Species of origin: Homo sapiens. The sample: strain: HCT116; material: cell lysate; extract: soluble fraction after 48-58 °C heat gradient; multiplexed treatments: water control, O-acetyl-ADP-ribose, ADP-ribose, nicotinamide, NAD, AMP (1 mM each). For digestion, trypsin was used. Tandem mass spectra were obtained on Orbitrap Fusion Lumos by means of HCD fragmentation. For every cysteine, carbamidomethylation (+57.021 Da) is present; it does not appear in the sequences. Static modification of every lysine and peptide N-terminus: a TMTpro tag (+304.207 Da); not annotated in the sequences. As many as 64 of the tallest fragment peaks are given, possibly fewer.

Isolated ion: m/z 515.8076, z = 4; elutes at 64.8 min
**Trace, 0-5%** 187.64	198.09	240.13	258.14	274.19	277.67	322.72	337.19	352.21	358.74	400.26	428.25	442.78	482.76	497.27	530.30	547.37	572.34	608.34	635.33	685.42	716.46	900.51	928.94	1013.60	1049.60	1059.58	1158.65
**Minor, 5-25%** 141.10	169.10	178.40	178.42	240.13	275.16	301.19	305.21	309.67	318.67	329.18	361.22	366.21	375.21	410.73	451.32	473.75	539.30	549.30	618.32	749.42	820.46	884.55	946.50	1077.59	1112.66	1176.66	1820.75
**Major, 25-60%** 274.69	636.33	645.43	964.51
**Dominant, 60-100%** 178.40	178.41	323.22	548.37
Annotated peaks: y_1 at 451.32; y_2 at 548.37; y_2 2+ at 274.69; y_3 at 645.43; y_3 2+ at 323.22; y_4 at 716.46; y_4 2+ at 358.74; y_6 at 884.55; y_6 2+ at 442.78; b_2 at 549.30; b_3 at 636.33; b_4 at 749.42; b_5 at 820.46; b_7 at 964.51; b_8 at 1077.59; b_9 at 1176.66; b_3-CH4SO at 572.34; b_3-H2O at 618.32; b_4-CH4SO at 685.42; b_7-CH4SO at 900.51; b_7-H2O at 946.50; b_8-CH4SO at 1013.60; b_8-H2O at 1059.58; b_9-CH4SO at 1112.66; b_9-H2O at 1158.65; a_3 at 608.34; a_8 at 1049.60; internal-PA-CO at 141.10; internal-PA at 169.10; internal-PAA at 240.13; internal-SGL at 258.14; internal-LASG at 329.18; internal-PAAP at 337.19; tag ion at 305.21
Candidates:
- PM[Oxidation]SLASGLVPAAPPK (95%)
PTMs: oxidation on M2
Elemental formula: C81[13C]14H160N18[15N]4O25S
Intensity explained: 61%
Cleavages seen: 11 of 14
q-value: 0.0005
Neutral mass: 2059.201 Da